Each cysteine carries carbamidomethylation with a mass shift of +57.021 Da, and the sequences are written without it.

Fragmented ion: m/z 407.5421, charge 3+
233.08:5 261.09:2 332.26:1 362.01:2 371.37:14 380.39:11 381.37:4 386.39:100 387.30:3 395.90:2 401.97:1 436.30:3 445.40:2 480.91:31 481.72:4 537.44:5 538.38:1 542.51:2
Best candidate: M(ox)LAEPVKTCR - very strong, 99%
Elemental formula: C50H89N15O16S2
Monoisotopic mass: 1219.6053 Da
Matched intensity: 30%
Organism: Homo sapiens
Measured neutral mass: 1219.604 Da
Stretches of unproven order: P5-K7, T8-R10
Fragment annotation: {"y3 +TCR": 436.30, "y6++ +PVK": 380.39, "y7++ +E": 445.40, "y8++ +A": 480.91, "y9++ +L": 537.44, "a2": 233.08}

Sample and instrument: The protease here was trypsin. Setup: LTQ Orbitrap Elite, CID. Fragment tolerance: 0.5 m/z.